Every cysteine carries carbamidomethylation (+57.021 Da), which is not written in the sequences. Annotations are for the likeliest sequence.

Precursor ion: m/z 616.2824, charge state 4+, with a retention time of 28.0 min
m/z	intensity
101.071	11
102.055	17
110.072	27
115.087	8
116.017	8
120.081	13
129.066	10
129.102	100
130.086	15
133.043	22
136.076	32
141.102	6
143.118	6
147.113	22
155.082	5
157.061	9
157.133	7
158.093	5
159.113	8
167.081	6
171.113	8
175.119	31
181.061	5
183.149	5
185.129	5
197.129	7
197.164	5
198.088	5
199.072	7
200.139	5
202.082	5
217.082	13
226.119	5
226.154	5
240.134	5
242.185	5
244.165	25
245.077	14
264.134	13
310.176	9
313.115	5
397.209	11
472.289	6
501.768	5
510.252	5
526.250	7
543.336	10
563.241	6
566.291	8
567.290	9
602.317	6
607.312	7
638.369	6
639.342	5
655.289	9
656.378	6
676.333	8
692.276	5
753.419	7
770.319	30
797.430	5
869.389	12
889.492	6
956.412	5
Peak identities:
E immonium	102.055
y1-H2O	129.102
y1-NH3	130.086
C(cam) immonium	133.043
Y immonium	136.076
y1	147.113
b2	242.185
y2	310.176
y3	397.209
b9 2+	501.768
y4	526.250
b5	543.336
b10 2+	566.291
y5	655.289
y6	770.319
y7	869.389
y8	956.412
ID: KLMGIKSEDEAGCSSVDEESYK
Confidence in the match: 99%
Calculated mass: 2461.0989 Da
Protein match: Arginine/serine-rich coiled-coil protein 2 (RSRC2, Q7L4I2)
Species: Homo sapiens
Precursor neutral mass: 2461.100 Da
Order not fixed by the main ion series: K1-L2, M3-I5, K6-D9, A11-S14

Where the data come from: The specimen is from Homo sapiens. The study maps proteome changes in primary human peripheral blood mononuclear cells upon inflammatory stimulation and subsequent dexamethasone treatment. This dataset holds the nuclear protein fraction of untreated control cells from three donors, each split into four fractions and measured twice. Sample details: material: peripheral blood mononuclear cells; treatment: untreated control; extract: nuclear proteins; method: Q Exactive LC-MS/MS. Digested with trypsin. The data were collected using HCD fragmentation.